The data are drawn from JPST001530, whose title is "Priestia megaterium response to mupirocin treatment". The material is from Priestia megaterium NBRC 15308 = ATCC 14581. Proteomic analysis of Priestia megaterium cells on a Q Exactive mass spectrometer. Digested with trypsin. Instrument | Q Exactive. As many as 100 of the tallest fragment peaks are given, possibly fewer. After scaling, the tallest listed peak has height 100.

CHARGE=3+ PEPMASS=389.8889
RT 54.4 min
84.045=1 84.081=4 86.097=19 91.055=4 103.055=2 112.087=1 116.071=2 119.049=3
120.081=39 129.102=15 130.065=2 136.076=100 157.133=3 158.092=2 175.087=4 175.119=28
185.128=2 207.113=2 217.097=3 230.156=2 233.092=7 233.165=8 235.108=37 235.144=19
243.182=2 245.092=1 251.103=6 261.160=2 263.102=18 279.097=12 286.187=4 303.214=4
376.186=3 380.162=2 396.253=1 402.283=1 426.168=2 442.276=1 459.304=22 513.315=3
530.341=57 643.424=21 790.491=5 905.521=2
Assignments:
y1 +R 175.119
y2 +K 303.214
y3 +V 402.283
y4 +G 459.304
y4^2 230.156
y5 +A 530.341
y6 +L 643.424
y7 +F 790.491
y8 +D 905.521
y1-NH3 158.092
y2-NH3 286.187
y4-NH3 442.276
y5-NH3 513.315
a2 235.144
int(LA-CO) 157.133
int(LA) 185.128
int(FL-CO) 233.165
int(DF-CO) 235.108
int(YD-CO) 251.103
int(FL) 261.160
int(DF) 263.102
int(YD) 279.097
int(DFL) 376.186
int(YDF) 426.168
immonium K-NH3 84.081
immonium L/I 86.097
immonium R-NH3 112.087
immonium F 120.081
immonium Y 136.076
Interpretation: VYDFLAGVKR
Certainty: 0.99
Could also be: n/a
PTMs: none; Elemental formula: C55H86N14O14; Mass error: +0.1 ppm; Matched intensity: 89%; Species: Priestia megaterium; Measured neutral mass: 1166.645 Da